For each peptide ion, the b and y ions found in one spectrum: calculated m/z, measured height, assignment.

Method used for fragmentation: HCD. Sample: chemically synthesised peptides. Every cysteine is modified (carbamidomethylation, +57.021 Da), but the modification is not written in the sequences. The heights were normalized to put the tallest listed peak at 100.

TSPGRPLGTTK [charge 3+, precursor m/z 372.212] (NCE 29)
147.113 24 y1
189.087 28 b2
248.160 12 y2
349.208 1 y3
406.230 5 y4
415.248 24 y8^2+
463.775 100 y9^2+
507.291 11 y10^2+
616.366 7 y6
829.489 6 y8

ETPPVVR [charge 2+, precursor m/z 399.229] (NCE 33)
175.119 19 y1
231.098 5 b2
235.658 25 y4^2+
274.187 7 y2
284.184 87 y5^2+
373.256 8 y3
470.309 100 y4
567.361 59 y5

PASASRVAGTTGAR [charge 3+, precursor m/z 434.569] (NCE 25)
169.097 15 b2
175.119 2 y1
285.653 2 b6^2+
370.706 3 b8^2+
488.270 6 y10^2+
523.789 10 y11^2+
562.294 3 y6
567.305 100 y12^2+
602.823 85 y13^2+

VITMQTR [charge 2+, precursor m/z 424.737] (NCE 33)
175.119 7 y1
213.160 10 b2
268.136 1 y4^2+
276.167 2 y2
314.207 1 b3
404.225 9 y3
535.266 13 y4
636.313 100 y5
749.397 10 y6

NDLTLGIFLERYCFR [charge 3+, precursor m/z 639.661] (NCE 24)
230.077 27 b2
343.161 20 b3
401.195 1 y5^2+
444.209 10 b4
522.258 4 y7^2+
557.293 2 b5
595.792 7 y8^2+
652.334 5 y9^2+
680.845 70 y10^2+
737.387 54 y11^2+
787.911 100 y12^2+
844.453 63 y13^2+
901.967 13 y14^2+

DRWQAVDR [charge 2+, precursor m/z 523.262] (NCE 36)
175.119 82 y1
272.135 14 b2
290.146 7 y2
293.640 3 b4^2+
329.159 2 b5^2+
378.693 1 b6^2+
387.698 2 y6^2+
389.214 7 y3
458.215 5 b3
460.251 26 y4
465.749 100 y7^2+
586.273 9 b4
588.310 22 y5
657.310 17 b5
756.379 19 b6
774.389 33 y6
871.406 29 b7

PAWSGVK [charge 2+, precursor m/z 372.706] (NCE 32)
147.113 47 y1
169.097 38 b2
246.181 12 y2
303.203 31 y3
355.176 7 b3
390.235 60 y4
442.208 3 b4
499.230 11 b5
576.314 65 y5
598.298 1 b6
647.351 100 y6

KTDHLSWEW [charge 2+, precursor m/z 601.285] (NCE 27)
205.097 79 y1
230.150 1 b2
334.140 12 y2
345.177 4 b3
434.719 12 b7^2+
482.236 14 b4
499.241 76 b8^2+
520.219 4 y3
595.320 35 b5
607.251 3 y4
682.352 21 b6
857.394 6 y6
868.431 50 b7
997.474 100 b8
1073.469 5 y8